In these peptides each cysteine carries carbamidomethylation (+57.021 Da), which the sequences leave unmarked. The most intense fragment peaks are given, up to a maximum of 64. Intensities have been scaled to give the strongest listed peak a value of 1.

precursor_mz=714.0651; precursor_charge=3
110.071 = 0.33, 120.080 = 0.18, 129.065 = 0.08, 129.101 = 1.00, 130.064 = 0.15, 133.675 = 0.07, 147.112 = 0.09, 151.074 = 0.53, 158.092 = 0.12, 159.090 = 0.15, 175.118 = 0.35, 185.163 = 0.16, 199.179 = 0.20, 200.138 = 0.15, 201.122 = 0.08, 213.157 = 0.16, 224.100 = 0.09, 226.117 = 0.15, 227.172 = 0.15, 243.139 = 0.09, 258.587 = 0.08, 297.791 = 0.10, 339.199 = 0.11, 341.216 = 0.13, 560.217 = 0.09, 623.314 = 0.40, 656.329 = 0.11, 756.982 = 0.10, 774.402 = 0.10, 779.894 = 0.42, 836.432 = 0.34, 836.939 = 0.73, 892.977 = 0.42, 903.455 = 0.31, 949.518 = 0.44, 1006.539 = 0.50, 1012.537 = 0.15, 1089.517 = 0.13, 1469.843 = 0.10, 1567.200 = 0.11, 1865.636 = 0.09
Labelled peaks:
158.092 → y1-17
159.090 → imm. W
175.118 → y1
185.163 → int LV-28
199.179 → int LL-28
201.122 → int LS
213.157 → int LV
226.117 → b2-17
227.172 → int LL
243.139 → b2
339.199 → b3-17
341.216 → int NLL
623.314 → y11^2+
779.894 → y14^2+
836.432 → y15^2+
892.977 → y16^2+
903.455 → y8
949.518 → y17^2+
1006.539 → y18^2+
1089.517 → y10
Match: KNLLLVVDRADEAAWLSAR
How sure: high
Modified residues: none
Monoisotopic mass: 2139.1800 Da
Mass error: -3.1 ppm
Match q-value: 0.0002
Protein's organism: Streptomyces coelicolor

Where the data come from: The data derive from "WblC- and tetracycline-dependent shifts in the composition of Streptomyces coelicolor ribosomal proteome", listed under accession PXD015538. The biological material was derived from Streptomyces coelicolor A3(2). Recorded for this sample: strain: A3(2); material: 70S ribosome fraction; genotype: wild type; treatment: untreated. Digestion of the proteins employed trypsin. The measurements used Q Exactive as the mass spectrometer and HCD for fragmentation.